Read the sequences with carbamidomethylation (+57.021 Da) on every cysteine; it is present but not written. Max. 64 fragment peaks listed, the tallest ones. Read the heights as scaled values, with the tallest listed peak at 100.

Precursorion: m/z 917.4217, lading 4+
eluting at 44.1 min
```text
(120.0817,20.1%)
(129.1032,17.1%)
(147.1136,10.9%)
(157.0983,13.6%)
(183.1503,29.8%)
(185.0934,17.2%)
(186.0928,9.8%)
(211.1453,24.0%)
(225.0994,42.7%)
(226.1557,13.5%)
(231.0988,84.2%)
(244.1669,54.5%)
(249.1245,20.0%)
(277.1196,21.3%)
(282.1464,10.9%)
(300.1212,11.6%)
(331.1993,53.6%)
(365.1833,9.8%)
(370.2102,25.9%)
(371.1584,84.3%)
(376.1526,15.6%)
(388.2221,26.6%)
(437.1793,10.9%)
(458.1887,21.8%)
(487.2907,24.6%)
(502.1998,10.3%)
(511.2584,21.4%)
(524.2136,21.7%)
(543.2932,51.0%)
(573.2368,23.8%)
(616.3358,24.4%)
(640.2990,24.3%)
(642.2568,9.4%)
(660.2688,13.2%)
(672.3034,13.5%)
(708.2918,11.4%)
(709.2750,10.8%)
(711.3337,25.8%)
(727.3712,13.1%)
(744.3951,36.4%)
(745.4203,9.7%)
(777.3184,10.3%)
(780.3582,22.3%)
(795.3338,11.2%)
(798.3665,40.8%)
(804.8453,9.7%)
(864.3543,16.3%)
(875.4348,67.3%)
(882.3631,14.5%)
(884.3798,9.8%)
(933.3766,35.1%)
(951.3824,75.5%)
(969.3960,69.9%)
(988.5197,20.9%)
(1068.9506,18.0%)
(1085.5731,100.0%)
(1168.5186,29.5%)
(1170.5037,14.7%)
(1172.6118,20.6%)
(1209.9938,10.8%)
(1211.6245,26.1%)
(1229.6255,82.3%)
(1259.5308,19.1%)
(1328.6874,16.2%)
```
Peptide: SHPDSPSSSSPPSTQEASPTGDMAVGSPLMQEVGSPK
Confidence in the match: 99%
Other candidates: none
Mods: none; Chemical formula: C151H240N42O60S2; Calculated mass: 3665.6461 Da; Cleavages seen: 22 of 36; Source protein: TBC1 domain family member 25 (TBC1D25, Q3MII6); Position in protein: 555-591; Precursor neutral mass: 3665.658 Da; Order taken from the database: S1-H2, P3-D4, P6-S7, P11-E16, A17-D22, M23-A24
Ion assignments: 147.11 [y1 +K]; 244.17 [y2 +P]; 331.20 [y3 +S]; 388.22 [y4 +G]; 487.29 [y5 +V]; 616.34 [y6 +E]; 744.40 [y7 +Q]; 875.43 [y8 +M]; 988.52 [y9 +L]; 1085.57 [y10 +P]; 543.29 [y10++]; 1172.61 [y11 +S]; 1229.63 [y12 +G]; 1328.69 [y13 +V]; 225.10 [b2 +SH]; 437.18 [b4 +PD]; 524.21 [b5 +S]; 708.29 [b7 +PS]; 795.33 [b8 +S]; 882.36 [b9 +S]; 969.40 [b10 +S]; 804.85 [b16++]; 1068.95 [b22++]; 129.10 [y1-H2O]; 226.16 [y2-H2O]; 157.10 [y3-H2O++]; 370.21 [y4-H2O]; 727.37 [y7-NH3]; 1211.62 [y12-H2O]; 777.32 [b8-H2O]; 864.35 [b9-H2O]; 951.38 [b10-H2O]; 183.15 [int(PL-CO)]; 185.09 [int(SP)]; 211.15 [int(PL)]; 282.15 [int(SPP)]; 300.12 [int(PDS)]; 371.16 [int(PTGD)]; 502.20 [int(PTGDM)]; 573.24 [int(PTGDMA)]; 640.30 [int(PPSTQE)]

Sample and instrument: Sample: Homo sapiens. Ions fragmented via HCD.